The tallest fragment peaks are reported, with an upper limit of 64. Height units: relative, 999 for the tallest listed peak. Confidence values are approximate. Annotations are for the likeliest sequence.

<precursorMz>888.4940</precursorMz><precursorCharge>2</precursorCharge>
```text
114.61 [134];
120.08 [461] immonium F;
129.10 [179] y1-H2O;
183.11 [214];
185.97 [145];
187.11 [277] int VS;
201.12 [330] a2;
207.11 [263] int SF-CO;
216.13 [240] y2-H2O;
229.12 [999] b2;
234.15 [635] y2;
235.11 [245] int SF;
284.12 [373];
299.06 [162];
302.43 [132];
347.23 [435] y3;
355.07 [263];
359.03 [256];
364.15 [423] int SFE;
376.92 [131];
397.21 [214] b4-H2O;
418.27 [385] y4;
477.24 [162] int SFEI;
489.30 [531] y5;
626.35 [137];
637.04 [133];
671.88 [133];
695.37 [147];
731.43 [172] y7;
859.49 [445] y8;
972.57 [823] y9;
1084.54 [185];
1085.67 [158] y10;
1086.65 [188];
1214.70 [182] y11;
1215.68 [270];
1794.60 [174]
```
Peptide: LDVSFEILQEIAALSK
Confidence: 0.99
Chemical formula: C81H134N18O26 | Calculated mass: 1774.9717 Da | Matched intensity: 70% | Cleavages seen: 10 of 15 | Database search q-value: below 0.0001 | Protein: Coenzyme A biosynthesis bifunctional protein CoaBC (coaBC, O35033) | Organism: Bacillus subtilis | Neutral mass: 1774.973 Da

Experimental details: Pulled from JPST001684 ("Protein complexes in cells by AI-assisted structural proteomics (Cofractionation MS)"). Biological source: Bacillus subtilis subsp. subtilis str. 168. The sample: strain: 168. Enzymatic digestion was performed using trypsin. Acquisition instrument: Q Exactive.